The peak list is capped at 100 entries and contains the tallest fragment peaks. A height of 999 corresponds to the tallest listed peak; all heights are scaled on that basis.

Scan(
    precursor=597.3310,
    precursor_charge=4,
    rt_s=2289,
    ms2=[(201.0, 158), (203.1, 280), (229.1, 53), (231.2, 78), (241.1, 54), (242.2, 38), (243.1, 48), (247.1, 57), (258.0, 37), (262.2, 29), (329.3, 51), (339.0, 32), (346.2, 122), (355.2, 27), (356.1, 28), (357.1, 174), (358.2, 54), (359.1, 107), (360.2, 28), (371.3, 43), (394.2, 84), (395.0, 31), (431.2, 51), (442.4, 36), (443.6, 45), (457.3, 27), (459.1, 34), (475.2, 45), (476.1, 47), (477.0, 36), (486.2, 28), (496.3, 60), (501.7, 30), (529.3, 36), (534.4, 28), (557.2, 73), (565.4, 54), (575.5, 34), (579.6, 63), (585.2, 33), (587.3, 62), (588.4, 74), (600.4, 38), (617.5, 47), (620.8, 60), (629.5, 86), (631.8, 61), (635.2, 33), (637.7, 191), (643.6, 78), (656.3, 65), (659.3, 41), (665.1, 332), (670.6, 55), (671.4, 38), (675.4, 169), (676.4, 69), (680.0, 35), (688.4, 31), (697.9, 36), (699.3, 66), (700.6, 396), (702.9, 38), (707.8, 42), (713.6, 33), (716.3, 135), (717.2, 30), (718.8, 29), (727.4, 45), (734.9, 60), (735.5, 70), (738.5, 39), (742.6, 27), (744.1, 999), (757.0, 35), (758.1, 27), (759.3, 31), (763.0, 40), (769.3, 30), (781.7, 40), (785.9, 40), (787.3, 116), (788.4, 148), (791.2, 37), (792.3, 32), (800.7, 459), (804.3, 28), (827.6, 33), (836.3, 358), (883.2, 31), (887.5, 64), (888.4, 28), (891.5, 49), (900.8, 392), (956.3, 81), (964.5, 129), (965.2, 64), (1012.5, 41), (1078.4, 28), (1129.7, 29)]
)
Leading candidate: VMDLQEALSAAQNKVISLEKAK
Estimated confidence: secure
Modified residues: none
Elemental formula: C103H180N28O34S
Calculated monoisotopic mass: 2385.2937 Da
Mass error: +0.5 ppm
Explained intensity: 58%
Protein's organism: Caenorhabditis elegans
Order not shown by the fragments: V1-M2, D3-L4, A11-K14, E19-K22
Peaks accounted for:
* 201.0 = y2-NH3
* 203.1 = a2
* 231.2 = b2
* 346.2 = y3 or b3
* 394.2 = b7^2
* 459.1 = b4
* 475.2 = y4
* 587.3 = b5
* 588.4 = y5
* 629.5 = y11^2 or b12^2
* 665.1 = y12^2
* 675.4 = y6
* 676.4 = y6 M+1
* 700.6 = y13^2
* 716.3 = b6
* 717.2 = b6 M+1
* 744.1 = y14^2
* 787.3 = b7
* 788.4 = y7
* 800.7 = y15^2
* 836.3 = y16^2
* 887.5 = y8
* 888.4 = y8 M+1
* 900.8 = y17^2
* 964.5 = y18^2

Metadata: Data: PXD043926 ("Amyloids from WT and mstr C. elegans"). Species: Caenorhabditis elegans. Recorded for this sample: strain: N2; genotype: wild type; material: whole worms; time: young adult; extract: amyloid enrichment (water-recovered, NaCl-precipitated insoluble fraction). Proteolysis was carried out with trypsin. Precursors were fragmented using HCD; instrument: Orbitrap Fusion Lumos. Fragment masses are of low resolution, good to about 0.5 m/z.